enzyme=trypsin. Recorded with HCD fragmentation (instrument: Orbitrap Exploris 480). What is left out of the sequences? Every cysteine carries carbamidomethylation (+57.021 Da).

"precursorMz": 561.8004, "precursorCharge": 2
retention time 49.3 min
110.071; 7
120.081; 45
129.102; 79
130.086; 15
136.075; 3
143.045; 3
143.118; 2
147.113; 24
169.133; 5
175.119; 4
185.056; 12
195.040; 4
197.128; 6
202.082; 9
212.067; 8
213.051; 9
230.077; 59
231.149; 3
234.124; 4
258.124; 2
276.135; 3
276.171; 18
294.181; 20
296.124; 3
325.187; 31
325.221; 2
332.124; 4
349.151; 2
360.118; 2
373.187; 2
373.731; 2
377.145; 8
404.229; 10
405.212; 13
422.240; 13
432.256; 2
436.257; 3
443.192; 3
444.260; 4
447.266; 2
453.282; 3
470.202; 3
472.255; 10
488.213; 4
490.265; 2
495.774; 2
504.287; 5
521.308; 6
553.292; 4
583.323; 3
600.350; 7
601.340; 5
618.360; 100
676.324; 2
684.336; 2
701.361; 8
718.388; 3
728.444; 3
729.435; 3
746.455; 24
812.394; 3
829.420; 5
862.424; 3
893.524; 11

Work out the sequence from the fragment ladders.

With a charge of 2+, the precursor at m/z 561.8004 amounts to 1121.586 Da as a neutral molecule.

The y ions, taken from the C-terminus, build up from water plus a proton (19.018):
y1 147.113: +128.095 = K
y2 294.181: +147.068 = F
y3 422.240: +128.059 = Q
y4 521.308: +99.068 = V
y5 618.360: +97.052 = P
y6 746.455: +128.095 = K
y7 893.524: +147.069 = F
Remainder from the last y ion to MH+: 229.07 = a gap that fits D + N (order open)

b ladder from the N-terminus, baseline proton = 1.007:
b2 230.077: +229.070 = a gap that fits D + N (order open)
b3 377.145: +147.068 = F
b(n) 701.361: +324.216 = a gap of unknown composition
b(n) 829.420: +128.059 = Q
Last b ion to MH+ minus water: 275.16 = a gap that fits F + K (order open)

Sequence with mass gaps: <gap 229.070>FKPVQFK.

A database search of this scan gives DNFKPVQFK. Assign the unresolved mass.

229.070 Da is DN, whose residues add up to 229.070.
Calculated mass 1121.587 Da; observed 1121.586 Da.

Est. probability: 0.99
Matched peaks: {"147.113": "y1 +K", "294.181": "y2 +F", "422.240": "y3 +Q", "521.308": "y4 +V", "618.360": "y5 +P", "746.455": "y6 +K", "373.731": "y6^2+", "893.524": "y7 +F", "447.266": "y7^2+", "504.287": "y8^2+ +N", "230.077": "b2 +DN", "377.145": "b3 +F", "701.361": "b6 +KPV", "829.420": "b7 +Q", "129.102": "y1-H2O", "130.086": "y1-NH3", "276.171": "y2-H2O", "404.229": "y3-H2O", "405.212": "y3-NH3", "601.340": "y5-NH3", "729.435": "y6-NH3", "495.774": "y8-NH3^2+", "212.067": "b2-H2O", "213.051": "b2-NH3", "360.118": "b3-NH3", "488.213": "b4-NH3", "684.336": "b6-NH3", "812.394": "b7-NH3", "202.082": "a2", "349.151": "a3", "553.292": "prec-NH3^2+", "169.133": "int. PV-CO", "197.128": "int. PV", "276.135": "int. QF", "325.187": "int. PVQ", "325.221": "int. KPV", "453.282": "int. KPVQ", "472.255": "int. PVQF", "120.081": "imm(F)"}